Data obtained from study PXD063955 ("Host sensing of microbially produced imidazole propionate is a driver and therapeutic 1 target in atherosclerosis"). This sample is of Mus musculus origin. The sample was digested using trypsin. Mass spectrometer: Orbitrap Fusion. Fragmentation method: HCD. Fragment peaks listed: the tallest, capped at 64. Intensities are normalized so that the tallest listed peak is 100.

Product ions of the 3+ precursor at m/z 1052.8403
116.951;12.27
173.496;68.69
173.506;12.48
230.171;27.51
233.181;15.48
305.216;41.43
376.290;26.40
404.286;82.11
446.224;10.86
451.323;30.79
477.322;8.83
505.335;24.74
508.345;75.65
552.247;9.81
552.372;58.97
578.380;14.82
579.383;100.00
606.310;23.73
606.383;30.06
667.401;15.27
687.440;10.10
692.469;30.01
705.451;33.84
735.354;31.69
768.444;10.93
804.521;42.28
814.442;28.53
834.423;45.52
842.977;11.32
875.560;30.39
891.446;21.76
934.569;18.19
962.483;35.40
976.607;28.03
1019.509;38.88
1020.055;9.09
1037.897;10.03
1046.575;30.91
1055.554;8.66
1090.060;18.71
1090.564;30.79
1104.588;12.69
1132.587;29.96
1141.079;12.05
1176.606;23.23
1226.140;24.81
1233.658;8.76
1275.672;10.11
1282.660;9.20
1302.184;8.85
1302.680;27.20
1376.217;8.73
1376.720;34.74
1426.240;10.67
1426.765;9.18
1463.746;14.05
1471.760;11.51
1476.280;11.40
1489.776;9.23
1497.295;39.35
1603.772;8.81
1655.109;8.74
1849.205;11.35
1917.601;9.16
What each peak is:
y(1) +K[TMTpro]	451.32
y(2) +G	508.35
y(3) +A	579.38
y(4) +I	692.47
y(6) +NQ	934.57
b(3) +[TMTpro]-EGD	606.31
b(4) +E	735.35
b(5) +V	834.42
b(6) +G	891.45
b(7) +A	962.48
b(8) +G	1019.51
b(9) +I	1132.59
a(9)	1104.59
cleaved tag	305.22
Possible identities: {"[TMTpro]-EGDEVGAGITDDNEDENSANQIAGK[TMTpro]": "confident"}
Precursor mass error: +0.1 ppm
Backbone bonds with an ion: 12 of 24
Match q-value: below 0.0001
Organism: Mus musculus
Precursor neutral mass: 3155.499 Da
Stretches of unproven order: E1-D3, T10-A19, N20-Q21
Likely co-fragmented peptide: [TMTpro]-VTTVVATPGQGPDRPQEVSYTDTK[TMTpro]/3 at m/z 1052.23, with b(2) 505.34, y(2) 552.37, b(3) 606.38, y(3) 667.40, b(4) 705.45, y(4) 768.44, b(5) 804.52, b(6) 875.56, b(7) 976.61